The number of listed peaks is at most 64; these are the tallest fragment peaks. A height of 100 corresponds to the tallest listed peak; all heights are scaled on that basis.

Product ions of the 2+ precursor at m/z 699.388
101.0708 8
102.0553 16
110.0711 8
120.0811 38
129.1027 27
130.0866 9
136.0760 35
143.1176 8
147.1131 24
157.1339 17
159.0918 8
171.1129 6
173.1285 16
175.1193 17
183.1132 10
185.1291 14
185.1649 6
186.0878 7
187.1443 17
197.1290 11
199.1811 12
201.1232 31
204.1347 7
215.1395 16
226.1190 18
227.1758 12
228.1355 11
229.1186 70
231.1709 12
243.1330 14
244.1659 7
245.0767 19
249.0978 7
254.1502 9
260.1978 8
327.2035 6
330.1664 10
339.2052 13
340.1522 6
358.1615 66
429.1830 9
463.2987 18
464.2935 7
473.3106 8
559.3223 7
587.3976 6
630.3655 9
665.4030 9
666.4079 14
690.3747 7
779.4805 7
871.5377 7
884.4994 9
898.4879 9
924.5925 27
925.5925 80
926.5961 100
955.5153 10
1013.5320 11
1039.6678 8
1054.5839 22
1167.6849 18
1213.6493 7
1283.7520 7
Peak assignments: 102.0553 = immonium E; 120.0811 = immonium F; 129.1027 = y1-H2O; 130.0866 = y1-NH3; 136.0760 = immonium Y; 147.1131 = y1; 157.1339 = a2; 185.1291 = b2; 204.1347 = y2; 244.1659 = a3; 254.1502 = b3-H2O; 1013.5320 = y9; 1213.6493 = y11
Suggested sequence: LASIESYVAFLGK, 0.99
PTMs: none
Formula: C66H104N14O19
Share of listed intensity explained: 21%
Bonds covered: 4 of 12
Organism: Vibrio cholerae
Measured neutral mass: 1396.761 Da
Order not shown by the fragments: L1-A2, S3-I4, E5-L11

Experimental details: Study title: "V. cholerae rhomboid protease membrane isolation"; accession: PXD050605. Sample origin: Vibrio cholerae O1 biovar El Tor str. N16961. Experimental condition: strain: N16961; material: membrane fraction; fraction: gel band 10. Enzyme used for proteolysis: trypsin. Instrument = Orbitrap Fusion Lumos.